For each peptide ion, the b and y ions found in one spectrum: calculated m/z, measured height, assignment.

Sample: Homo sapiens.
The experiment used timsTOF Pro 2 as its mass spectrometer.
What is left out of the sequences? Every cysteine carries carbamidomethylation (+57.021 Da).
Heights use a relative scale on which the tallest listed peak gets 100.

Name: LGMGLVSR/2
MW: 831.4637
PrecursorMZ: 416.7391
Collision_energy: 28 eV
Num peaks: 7
262.1510 76 y2
361.2194 56 y3
474.3035 59 y4
531.3250 99 y5
571.3272 57 b6
662.3654 97 y6
719.3868 100 y7

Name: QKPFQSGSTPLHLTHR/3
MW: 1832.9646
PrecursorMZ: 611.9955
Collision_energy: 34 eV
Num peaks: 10
501.2820 61 b4
603.3229 77 y11^2+
663.3685 64 y5
667.3522 100 y12^2+
716.3726 38 b6
776.4526 62 y6
789.4128 82 y14^2+
873.5054 79 y7
1118.6066 92 y10
1205.6385 68 y11

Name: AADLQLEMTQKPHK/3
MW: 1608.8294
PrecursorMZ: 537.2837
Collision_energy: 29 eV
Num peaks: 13
381.2245 66 y3
435.2367 86 y7^2+
509.3195 25 y4
620.3293 100 y10^2+
637.3780 60 y5
676.8714 100 y11^2+
734.3848 55 y12^2+
738.4257 63 y6
769.9034 90 y13^2+
869.4662 23 y7
998.5088 38 y8
1111.5929 9 y9
1239.6514 28 y10

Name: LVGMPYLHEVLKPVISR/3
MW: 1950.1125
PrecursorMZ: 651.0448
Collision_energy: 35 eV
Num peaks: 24
213.1598 14 b2
270.1812 1 b3
350.2292 11 y6^2+
375.2350 8 y3
401.2217 8 b4
474.3035 9 y4
570.2995 11 b10^2+
571.3562 19 y5
589.3562 13 y10^2+
645.8983 17 y11^2+
661.3378 9 b6
699.4512 9 y6
727.4299 8 y12^2+
775.9563 100 y13^2+
812.5353 23 y7
841.4766 14 y14^2+
869.9873 25 y15^2+
911.6036 11 y8
919.5215 32 y16^2+
1040.5233 8 b9
1040.6462 9 y9
1139.5918 5 b10
1177.7052 4 y10
1290.7892 2 y11